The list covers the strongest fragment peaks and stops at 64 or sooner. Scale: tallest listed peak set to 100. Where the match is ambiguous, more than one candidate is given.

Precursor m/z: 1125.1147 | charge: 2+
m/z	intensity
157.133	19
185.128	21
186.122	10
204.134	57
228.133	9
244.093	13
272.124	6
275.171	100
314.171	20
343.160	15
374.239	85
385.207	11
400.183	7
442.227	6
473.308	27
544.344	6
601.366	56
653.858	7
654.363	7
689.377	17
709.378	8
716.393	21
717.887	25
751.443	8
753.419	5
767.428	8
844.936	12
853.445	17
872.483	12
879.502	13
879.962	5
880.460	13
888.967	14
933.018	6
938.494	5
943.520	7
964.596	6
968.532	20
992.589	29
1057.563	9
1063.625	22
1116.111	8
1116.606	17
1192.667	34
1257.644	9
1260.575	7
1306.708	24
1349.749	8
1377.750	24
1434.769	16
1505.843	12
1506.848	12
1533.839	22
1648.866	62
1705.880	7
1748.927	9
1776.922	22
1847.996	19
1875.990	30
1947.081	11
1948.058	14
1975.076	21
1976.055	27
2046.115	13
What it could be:
  AIEAPLRQIAENAGVDGAVVAGK (almost certain, 99%)
Precursor mass error: -1.2 ppm | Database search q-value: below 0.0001 | From protein: Chaperonin GroEL (groEL, Q5LV15) | Position in protein: 446-468 | Precursor neutral mass: 2248.215 Da | Stretches of unproven order: A1-I2, P5-R7, G22-K23
Matched peaks:
mz,ion
204.134,y2+
275.171,y3+
374.239,y4+
473.308,y5+
544.344,y6+
601.366,y7+
716.393,y8+
872.483,y10+
943.520,y11+
1057.563,y12+
1257.644,y14+
933.018,y19++
968.532,y20++
185.128,b2+
314.171,b3+
385.207,b4+
751.443,b7+
879.502,b8+
992.589,b9+
1063.625,b10+
1192.667,b11+
1306.708,b12+
653.858,b12++
1377.750,b13+
689.377,b13++
1434.769,b14+
717.887,b14++
1533.839,b15+
767.428,b15++
1648.866,b16+
1705.880,b17+
853.445,b17++
1776.922,b18+
888.967,b18++
1875.990,b19+
938.494,b19++
1975.076,b20+
186.122,y2-H2O+
1847.996,y19-NH3+
709.378,b14-NH3++
844.936,b17-NH3++
879.962,b18-H2O++
157.133,a2+
964.596,a9+
1349.749,a13+
1505.843,a15+
1748.927,a18+
1116.111,p-H2O++
1116.606,p-NH3++
228.133,int. AGV
244.093,int. EN
272.124,int. GVD
343.160,int. AGVD
442.227,int. QIAE
654.363,b12++ M+1
1506.848,a15+ M+1

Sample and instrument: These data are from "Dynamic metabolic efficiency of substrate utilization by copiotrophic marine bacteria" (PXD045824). Species listed for the study: Alteromonas macleodii and Ruegeria pomeroyi DSS-3. Recorded for this sample: strain: DSS-3; material: cells; medium: glucose + acetate. Protease used: trypsin. The instrument in this experiment was Orbitrap Fusion.